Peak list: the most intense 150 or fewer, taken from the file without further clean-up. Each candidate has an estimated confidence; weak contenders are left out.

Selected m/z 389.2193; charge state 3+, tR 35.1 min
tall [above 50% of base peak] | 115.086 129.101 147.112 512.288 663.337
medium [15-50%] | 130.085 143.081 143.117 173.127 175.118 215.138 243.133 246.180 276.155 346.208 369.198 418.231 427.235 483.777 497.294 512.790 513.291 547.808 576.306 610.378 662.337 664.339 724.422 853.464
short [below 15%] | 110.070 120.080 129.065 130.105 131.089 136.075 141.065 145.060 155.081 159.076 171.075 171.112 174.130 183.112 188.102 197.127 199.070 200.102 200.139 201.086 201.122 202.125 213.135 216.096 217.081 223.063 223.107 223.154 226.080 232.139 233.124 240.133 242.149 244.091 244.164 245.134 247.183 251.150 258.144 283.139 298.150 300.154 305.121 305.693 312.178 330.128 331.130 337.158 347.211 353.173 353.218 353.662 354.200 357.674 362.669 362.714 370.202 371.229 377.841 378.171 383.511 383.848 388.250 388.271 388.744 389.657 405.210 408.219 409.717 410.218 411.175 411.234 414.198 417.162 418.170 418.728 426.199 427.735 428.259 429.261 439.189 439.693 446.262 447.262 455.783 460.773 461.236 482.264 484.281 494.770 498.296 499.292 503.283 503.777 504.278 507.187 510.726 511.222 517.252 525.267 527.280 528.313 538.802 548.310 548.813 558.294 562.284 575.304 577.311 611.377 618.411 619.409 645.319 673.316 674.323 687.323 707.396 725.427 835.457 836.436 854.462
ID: AAGLENLKGHR (99%)
Mods: none
Formula: C49H84N18O15
Theoretical neutral mass: 1164.6364 Da
Share of listed intensity explained: 40%
Bond coverage: 10 of 10
Protein: Phosphoserine aminotransferase (serC, C0CZM7)
Protein's organism: [Clostridium] asparagiforme
Order not shown by the fragments: none
Fragment annotation:
  175.118 y1 +R
  312.178 y2 +H
  369.198 y3 +G
  497.294 y4 +K
  610.378 y5 +L
  305.693 y5²⁺
  724.422 y6 +N
  362.714 y6²⁺
  853.464 y7 +E
  427.235 y7²⁺
  483.777 y8²⁺ +L
  512.288 y9²⁺ +G
  547.808 y10²⁺ +A
  143.081 b2 +AA
  200.102 b3 +G
  707.396 y6-NH3
  354.200 y6-NH3²⁺
  835.457 y7-H2O
  836.436 y7-NH3
  418.231 y7-H2O²⁺
  503.283 y9-H2O²⁺
  503.777 y9-NH3²⁺
  538.802 y10-H2O²⁺
  115.086 a2
  242.149 internal AGL
  300.154 internal GLE
  414.198 internal GLEN
  110.070 Imm-H
  370.202 y3 iso1
  418.728 y7-H2O²⁺ iso1
  427.735 y7²⁺ iso1
  484.281 y8²⁺ iso1
  498.296 y4 iso1
  504.278 y9-NH3²⁺ iso1
  512.790 y9²⁺ iso1
  513.291 y9²⁺ iso2
  548.310 y10²⁺ iso1
  548.813 y10²⁺ iso2
  611.377 y5 iso1
  725.427 y6 iso1
  854.462 y7 iso1

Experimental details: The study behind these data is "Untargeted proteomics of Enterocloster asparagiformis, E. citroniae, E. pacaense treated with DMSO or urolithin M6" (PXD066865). Digest: trypsin. The data come from Orbitrap Fusion.